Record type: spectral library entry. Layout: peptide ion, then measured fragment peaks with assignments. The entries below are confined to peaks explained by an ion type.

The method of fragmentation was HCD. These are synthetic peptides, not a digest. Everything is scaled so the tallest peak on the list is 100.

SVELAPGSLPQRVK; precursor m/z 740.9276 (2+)
- 981.584   100 y9
- 491.296   28 y9(2+)
- 316.150   21 b3
- 429.234   18 b4
- 1052.622   17 y10
- 500.274   11 b5
- 647.877   11 y12(2+)
- 627.395   11 y5
- 482.262   10 b5-18
- 187.108   9 b2
- 526.814   9 y10(2+)
- 731.917   7 precursor-18(2+)
- 472.278   6 a5
- 583.357   6 y11(2+)
- 159.113   6 a2
- 1165.710   4 y11
- 129.102   4 y1-18
- 884.536   4 y8
- 411.224   3 b4-18
- 1294.755   3 y12
- 147.113   3 y1
- 401.239   2 a4
- 314.172   2 int. ELA
- 827.502   2 y7
- 243.133   2 int. EL
- 342.205   2 int. VEL
- 355.199   2 int. PGSL
- 296.158   1 int. ELA-18
Confidence: 0.99

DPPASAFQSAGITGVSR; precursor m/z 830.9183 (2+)
- 1448.749   100 y15
- 185.092   85 a2
- 1122.589   79 y11
- 1280.663   73 y13
- 847.462   73 y9
- 975.522   61 y10
- 213.087   50 b2
- 310.140   45 b3
- 1193.623   44 y12
- 1351.692   33 y14
- 689.393   30 y7
- 292.128   28 b3-18
- 760.430   27 y8
- 773.404   22 y16(2+)
- 519.291   21 y5
- 256.129   20 int. PAS
- 381.176   19 b4
- 175.119   17 y1
- 169.097   17 int. PA
- 418.241   16 y4
- 958.499   15 y10-17
- 141.102   15 int. PA-28
- 266.150   14 int. PPA
- 262.151   14 y2
- 521.238   13 b6-18
- 327.166   12 int. PASA
- 353.182   12 a4
- 539.247   11 b6
- 238.118   11 int. PAS-18
- 957.509   9 y10-18
- 120.080   7 imm F
- 602.290   7 int. PASAFQ
- 195.112   7 int. PP
- 1262.651   6 y13-18
- 450.198   5 b5-18
- 632.368   5 y6
- 424.216   5 int. PPASA
- 474.238   5 int. PASAF
- 1431.724   5 y15-17
Confidence: 0.99

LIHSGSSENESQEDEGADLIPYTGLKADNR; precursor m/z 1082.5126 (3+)
- 1134.589   100 y10
- 567.798   53 y10(2+)
- 1007.122   34 y28(3+)
- 943.388   32 b18(2+)
- 289.162   17 y2
- 1398.632   16 y26(2+) M+1
- 999.930   14 b19(2+)
- 1441.649   13 y27(2+)
- 364.234   13 b3
- 1076.507   13 precursor-18(3+)
- 934.878   9 b18-17(2+)
- 1398.125   8 y26(2+)
- 1056.478   8 b20(2+)
- 991.421   8 b19-17(2+)
- 1247.678   7 y11
- 624.342   7 y11(2+)
- 1479.184   7 b28(2+)
- 680.884   6 y12(2+)
- 1054.482   6 b10
- 990.926   5 b19-18(2+)
- 934.383   5 b18-18(2+)
- 885.870   5 b17(2+)
- 773.424   5 y7
- 874.472   5 y8
- 475.226   5 y4
- 867.448   5 y16(2+) M+1
- 1510.188   5 y28(2+)
- 1218.073   4 y22(2+)
- 866.947   4 y16(2+)
- 821.844   4 b15(2+)
- 1360.757   4 y12
- 451.265   4 b4
- 199.179   4 a2
- 603.320   4 y5
- 1096.521   4 y20(2+)
- 757.325   3 b14(2+)
- 1513.640   3 b14
- 1044.819   3 y29(3+)
- 1326.111   3 y24(2+)
- 110.071   3 imm H
- 437.740   3 y8(2+)
- 1433.143   3 y27-17(2+)
- 802.423   3 y15(2+)
- 1369.621   3 y25(2+)
- 850.355   3 b16(2+)
- 1282.590   3 y23(2+)
- 1475.787   2 y13
Confidence: 0.99